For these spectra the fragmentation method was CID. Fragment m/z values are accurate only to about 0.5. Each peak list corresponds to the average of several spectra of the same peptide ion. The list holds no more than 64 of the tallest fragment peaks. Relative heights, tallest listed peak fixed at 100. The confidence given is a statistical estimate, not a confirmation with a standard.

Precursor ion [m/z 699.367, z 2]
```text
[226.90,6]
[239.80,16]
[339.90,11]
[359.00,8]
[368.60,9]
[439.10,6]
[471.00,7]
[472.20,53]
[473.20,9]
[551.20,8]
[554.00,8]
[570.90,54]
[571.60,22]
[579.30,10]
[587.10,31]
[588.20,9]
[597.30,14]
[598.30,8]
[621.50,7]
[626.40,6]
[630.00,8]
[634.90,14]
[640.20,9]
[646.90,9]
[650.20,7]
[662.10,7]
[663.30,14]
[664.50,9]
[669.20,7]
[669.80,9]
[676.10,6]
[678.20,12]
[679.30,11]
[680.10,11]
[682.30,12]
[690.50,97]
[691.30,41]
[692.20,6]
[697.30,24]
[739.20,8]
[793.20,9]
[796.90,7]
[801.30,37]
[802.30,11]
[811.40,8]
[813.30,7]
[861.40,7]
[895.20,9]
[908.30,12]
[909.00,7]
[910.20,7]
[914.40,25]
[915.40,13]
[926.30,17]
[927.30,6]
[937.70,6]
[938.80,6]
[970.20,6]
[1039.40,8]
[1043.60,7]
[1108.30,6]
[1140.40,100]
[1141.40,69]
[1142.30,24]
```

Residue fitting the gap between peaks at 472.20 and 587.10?
The gap equals 114.90 and corresponds to aspartate (D), which has a residue mass of 115.03.

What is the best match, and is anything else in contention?
EKPELVDDLSPR (0.99)

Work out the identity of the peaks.
359.00 is y3 | 472.20 is y4 | 473.20 is y4 M+1 | 570.90 is y10++ | 579.30 is b5-H2O | 587.10 is y5 | 588.20 is y5 M+1 | 597.30 is b5 | 634.90 is y11++ | 678.20 is b6-H2O | 690.50 is parent-H2O++ | 793.20 is b7-H2O | 801.30 is y7 | 802.30 is y7 M+1 | 811.40 is b7 | 908.30 is b8-H2O | 914.40 is y8 | 915.40 is y8 M+1 | 926.30 is b8 | 927.30 is b8 M+1 | 1039.40 is b9 | 1043.60 is y9 | 1140.40 is y10 | 1141.40 is y10 M+1

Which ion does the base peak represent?
m/z 1140.40 is identified as y10, representing the last 10 residues (PELVDDLSPR), charge 1+.

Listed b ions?
b5, b7, b8 and b9.

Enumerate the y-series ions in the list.
y3, y4, y5, y7, y8, y9, y10 and y11.

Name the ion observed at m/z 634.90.
The ion y11++ accounts for m/z 634.90: the last 11 residues (KPELVDDLSPR), charge 2+.